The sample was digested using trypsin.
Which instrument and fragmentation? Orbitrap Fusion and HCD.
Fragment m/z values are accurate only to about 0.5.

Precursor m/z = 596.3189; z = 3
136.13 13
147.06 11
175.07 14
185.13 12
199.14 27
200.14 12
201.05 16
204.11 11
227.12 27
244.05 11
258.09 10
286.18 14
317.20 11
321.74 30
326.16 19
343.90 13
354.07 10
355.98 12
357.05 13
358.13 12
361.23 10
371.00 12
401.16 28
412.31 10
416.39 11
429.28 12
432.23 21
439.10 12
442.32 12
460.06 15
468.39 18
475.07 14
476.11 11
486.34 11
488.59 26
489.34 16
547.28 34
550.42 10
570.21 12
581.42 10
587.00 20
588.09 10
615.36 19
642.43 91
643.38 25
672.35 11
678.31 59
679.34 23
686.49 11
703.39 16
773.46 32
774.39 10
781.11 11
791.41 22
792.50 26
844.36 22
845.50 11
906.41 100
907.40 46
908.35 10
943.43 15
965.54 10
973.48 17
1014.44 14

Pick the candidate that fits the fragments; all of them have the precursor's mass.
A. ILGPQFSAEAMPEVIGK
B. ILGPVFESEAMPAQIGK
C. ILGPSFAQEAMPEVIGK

Answer: C

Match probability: 99%
Peak annotations: y1 147.06 | a2 199.14 | y2 204.11 | b2 227.12 | y3 317.20 | y6^2 321.74 | y4 416.39 | b5 468.39 | y11^2 587.00 | b6 615.36 | y6 642.43 | y6+i 643.38 | b7 or b13^2 686.49 | y7 773.46 | y7+i 774.39 | y15^2 781.11 | b15^2 792.50 | b9 943.43 | y9 973.48 | b10 1014.44